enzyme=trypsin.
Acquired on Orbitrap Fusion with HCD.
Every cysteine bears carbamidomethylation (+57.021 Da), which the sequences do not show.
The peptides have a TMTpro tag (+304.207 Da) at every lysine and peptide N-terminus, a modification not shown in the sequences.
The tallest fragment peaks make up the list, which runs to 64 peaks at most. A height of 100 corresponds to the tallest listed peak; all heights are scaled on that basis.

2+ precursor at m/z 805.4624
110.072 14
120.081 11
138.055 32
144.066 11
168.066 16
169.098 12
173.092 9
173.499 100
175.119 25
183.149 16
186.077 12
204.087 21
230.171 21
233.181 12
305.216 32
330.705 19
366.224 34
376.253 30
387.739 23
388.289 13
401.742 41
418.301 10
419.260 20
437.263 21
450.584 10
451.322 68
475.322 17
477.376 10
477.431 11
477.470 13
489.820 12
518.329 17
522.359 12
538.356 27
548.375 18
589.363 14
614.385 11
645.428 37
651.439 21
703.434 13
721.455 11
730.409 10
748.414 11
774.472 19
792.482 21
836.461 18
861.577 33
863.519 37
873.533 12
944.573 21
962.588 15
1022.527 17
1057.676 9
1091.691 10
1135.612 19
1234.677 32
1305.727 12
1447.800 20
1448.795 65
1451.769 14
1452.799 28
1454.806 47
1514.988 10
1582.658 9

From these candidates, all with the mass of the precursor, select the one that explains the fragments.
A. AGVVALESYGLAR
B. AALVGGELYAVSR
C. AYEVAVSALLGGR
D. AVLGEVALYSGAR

Option D: AVLGEVALYSGAR.

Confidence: 0.90
Explained peaks: 175.12 -> y1; 305.22 -> whole tag; 376.25 -> b1; 475.32 -> b2; 645.43 -> b4; 774.47 -> b5; 836.46 -> y8; 873.53 -> b6; 944.57 -> b7; 1022.53 -> y10; 1057.68 -> b8; 1135.61 -> y11; 1234.68 -> y12